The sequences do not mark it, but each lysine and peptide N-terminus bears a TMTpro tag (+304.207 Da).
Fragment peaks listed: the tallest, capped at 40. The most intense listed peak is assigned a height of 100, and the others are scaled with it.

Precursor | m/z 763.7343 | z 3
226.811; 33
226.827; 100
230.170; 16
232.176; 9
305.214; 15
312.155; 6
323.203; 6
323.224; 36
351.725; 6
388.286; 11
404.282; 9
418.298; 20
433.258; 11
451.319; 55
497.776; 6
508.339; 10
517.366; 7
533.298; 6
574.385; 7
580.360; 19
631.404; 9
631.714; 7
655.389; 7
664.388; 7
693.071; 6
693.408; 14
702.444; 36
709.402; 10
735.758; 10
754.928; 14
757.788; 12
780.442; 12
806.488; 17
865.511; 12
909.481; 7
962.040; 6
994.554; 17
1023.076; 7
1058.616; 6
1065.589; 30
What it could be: {"IVNAYEAWEEAEQ(+0.98)K": "high, 99%"}
PTMs: deamidation on Q13; Elemental formula: C91[13C]14H159N19[15N]4O33; Precursor mass error: -0.5 ppm; Cleavages seen: 12 of 13; Order not shown by the fragments: W8-E9
Peak assignments:
y_1	451.319
y_2	580.360
y_3	709.402
y_4	780.442
y_5	909.481
b_1	418.298
b_2	517.366
b_3	631.404
b_4	702.444
b_5	865.511
b_6	994.554
b_7	1065.589
whole tag	305.214

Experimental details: The sample was digested using trypsin. MS instrument: Orbitrap Fusion Lumos.